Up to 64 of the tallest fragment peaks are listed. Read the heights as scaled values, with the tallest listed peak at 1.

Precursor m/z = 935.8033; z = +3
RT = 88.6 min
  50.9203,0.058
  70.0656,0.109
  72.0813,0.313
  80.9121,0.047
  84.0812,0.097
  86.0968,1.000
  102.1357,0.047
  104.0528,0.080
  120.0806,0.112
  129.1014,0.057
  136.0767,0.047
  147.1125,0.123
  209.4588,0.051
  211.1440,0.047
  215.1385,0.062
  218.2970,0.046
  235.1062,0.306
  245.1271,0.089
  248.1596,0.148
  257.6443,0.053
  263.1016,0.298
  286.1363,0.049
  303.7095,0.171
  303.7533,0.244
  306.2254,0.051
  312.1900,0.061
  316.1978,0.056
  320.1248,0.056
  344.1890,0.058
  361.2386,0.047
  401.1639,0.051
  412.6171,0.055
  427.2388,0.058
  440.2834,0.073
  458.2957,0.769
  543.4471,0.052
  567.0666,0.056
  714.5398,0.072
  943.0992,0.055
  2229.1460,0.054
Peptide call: DFIGDEPFVVLLGDDLMQDEVPLTK (0.60)
Observed mass: 2804.388 Da
Fragment ions: 147.1125: y1, 248.1596: y2, 458.2957: y4, 263.1016: b2, 129.1014: y1-18, 440.2834: y4-18, 235.1062: a2, 211.1440: int(PL), 215.1385: int(LT), 245.1271: int(PF), 286.1363: int(IGD), 312.1900: int(PLT), 401.1639: int(LGDD), 70.0656: imm. P, 72.0813: imm. V, 84.0812: imm. K-17, 86.0968: imm. L/I, 104.0528: imm. M, 120.0806: imm. F

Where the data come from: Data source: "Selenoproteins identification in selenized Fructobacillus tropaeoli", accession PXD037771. The sample derives from Fructobacillus tropaeoli. The sample: strain: CRL 2034; material: cell-free extract; medium: MRSf; time: 24 h growth; extract: size-exclusion chromatography selenium peak fraction, trypsin digest. Proteins were proteolysed with trypsin. Which instrument and fragmentation? Q Exactive HF and HCD.